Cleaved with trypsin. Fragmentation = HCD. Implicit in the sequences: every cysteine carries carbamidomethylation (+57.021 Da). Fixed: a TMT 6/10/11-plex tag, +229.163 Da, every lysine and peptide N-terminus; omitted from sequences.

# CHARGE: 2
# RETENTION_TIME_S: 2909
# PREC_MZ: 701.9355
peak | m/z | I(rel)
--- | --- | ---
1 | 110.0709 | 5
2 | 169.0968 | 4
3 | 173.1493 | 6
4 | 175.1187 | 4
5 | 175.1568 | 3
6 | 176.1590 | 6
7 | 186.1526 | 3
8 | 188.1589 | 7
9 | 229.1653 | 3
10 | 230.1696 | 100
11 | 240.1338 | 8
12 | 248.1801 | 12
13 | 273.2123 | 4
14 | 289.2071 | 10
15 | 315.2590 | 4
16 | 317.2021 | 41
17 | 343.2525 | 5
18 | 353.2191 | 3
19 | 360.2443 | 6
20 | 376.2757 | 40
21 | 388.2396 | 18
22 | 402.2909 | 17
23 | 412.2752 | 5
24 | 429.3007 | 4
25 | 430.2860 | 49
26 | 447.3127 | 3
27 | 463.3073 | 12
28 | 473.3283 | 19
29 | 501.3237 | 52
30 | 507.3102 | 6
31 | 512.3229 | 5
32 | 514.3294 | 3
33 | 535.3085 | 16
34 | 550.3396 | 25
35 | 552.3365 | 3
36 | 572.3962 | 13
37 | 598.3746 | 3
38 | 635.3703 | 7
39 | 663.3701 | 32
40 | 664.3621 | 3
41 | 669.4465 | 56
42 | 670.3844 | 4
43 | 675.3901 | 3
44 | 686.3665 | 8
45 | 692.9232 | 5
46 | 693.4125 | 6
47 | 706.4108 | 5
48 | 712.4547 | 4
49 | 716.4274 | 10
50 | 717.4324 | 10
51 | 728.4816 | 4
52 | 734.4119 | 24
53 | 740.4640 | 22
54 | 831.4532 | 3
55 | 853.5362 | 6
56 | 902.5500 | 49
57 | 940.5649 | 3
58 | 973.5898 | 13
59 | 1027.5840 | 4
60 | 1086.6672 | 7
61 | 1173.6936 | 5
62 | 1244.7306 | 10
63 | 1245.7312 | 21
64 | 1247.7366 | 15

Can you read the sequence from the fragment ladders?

The neutral mass calculated from the precursor m/z 701.9355 and charge 2+ is 1401.856 Da.

y series read C-terminus first; origin at water plus a proton (19.018):
y1 376.2757: +357.2579 = K(+229.16)
y2 463.3073: +87.0316 = S
y3 550.3396: +87.0323 = S
y? 902.5500: +352.2104 = an open gap
y? 973.5898: +71.0398 = A
y? 1086.6672: +113.0774 = L/I
What remains between the final y ion and the whole peptide (MH+)? 316.20 = S with the terminal +229.16

b fragments, read from the N-terminus, starting with one proton (1.007):
b1 317.2021: +316.1948 = S with the terminal +229.16
b2 430.2860: +113.0839 = L/I
b3 501.3237: +71.0377 = A
b4 598.3746: +97.0509 = P
b? 853.5362: +255.1616 = tentatively R + V, order unknown
b? 940.5649: +87.0287 = S
Step from the final b ion to the whole peptide (MH+ - H2O): 444.29 = tentatively K(+229.16) + S, order unknown

Together the steps give SLAP[255.1616 Da]SSK, with each open stretch written as its mass. I and L are not distinguished.

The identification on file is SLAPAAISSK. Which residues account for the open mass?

The gap of 255.1616 is AAI, calculated 255.158.
Peptide mass: 1401.860 Da (calculated).

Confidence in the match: 0.99
Peaks accounted for: AP internal 169.0968, whole tag 230.1696, APA internal 240.1338, a1 289.2071, b1 317.2021, LAPA internal 353.2191, y1 376.2757, a2 402.2909, b2-H2O 412.2752, b2 430.2860, y2 463.3073, a3 473.3283, b3 501.3237, y3 550.3396, b4 598.3746, y5-NH3 717.4324, b7 853.5362, y7 902.5500, b8 940.5649, y8 973.5898, y9 1086.6672